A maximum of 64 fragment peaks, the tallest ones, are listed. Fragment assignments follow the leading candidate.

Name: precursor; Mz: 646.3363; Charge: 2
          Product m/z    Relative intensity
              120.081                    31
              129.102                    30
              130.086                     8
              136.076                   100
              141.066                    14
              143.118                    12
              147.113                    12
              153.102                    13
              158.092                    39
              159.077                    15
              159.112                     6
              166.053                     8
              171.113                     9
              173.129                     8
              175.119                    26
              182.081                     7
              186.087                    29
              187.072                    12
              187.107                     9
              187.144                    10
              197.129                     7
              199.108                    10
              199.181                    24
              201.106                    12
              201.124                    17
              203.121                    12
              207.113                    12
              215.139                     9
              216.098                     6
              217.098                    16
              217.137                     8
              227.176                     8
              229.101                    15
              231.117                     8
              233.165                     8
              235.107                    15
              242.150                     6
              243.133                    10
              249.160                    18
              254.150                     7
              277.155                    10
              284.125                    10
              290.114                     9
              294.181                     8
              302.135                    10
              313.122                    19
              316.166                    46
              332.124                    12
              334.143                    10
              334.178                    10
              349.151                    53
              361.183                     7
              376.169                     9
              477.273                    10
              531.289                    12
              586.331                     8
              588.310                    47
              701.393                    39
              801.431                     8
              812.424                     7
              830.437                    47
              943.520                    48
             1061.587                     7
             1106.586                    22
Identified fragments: [(175.119, "y1"), (361.183, "y3"), (531.289, "y5"), (588.310, "y6"), (701.393, "y7"), (830.437, "y8"), (943.520, "y9"), (1106.586, "y10"), (186.087, "b2"), (349.151, "b3"), (812.424, "y8-H2O"), (332.124, "b3-NH3"), (158.092, "a2"), (143.118, "internal LG-CO"), (159.077, "internal GE-CO"), (171.113, "internal LG"), (187.072, "internal GE"), (207.113, "internal AY-CO"), (215.139, "internal LE-CO"), (235.107, "internal AY"), (243.133, "internal LE"), (249.160, "internal YL-CO"), (277.155, "internal YL"), (136.076, "imm. Y")]
Hits:
  NAYLELGGLGER: 50%
  NAYIELGGLGER: 50%
I/L variants: identical fragment masses.

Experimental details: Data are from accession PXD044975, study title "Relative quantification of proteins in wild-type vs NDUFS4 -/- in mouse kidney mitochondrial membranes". The sample analysed here came from Mus musculus. The sample: material: kidney mitochondrial membranes; genotype: wild type; health: healthy; time: age 4-5 weeks. The protein sample was treated with trypsin for digestion. Spectra were acquired by HCD fragmentation; the instrument was Q Exactive HF.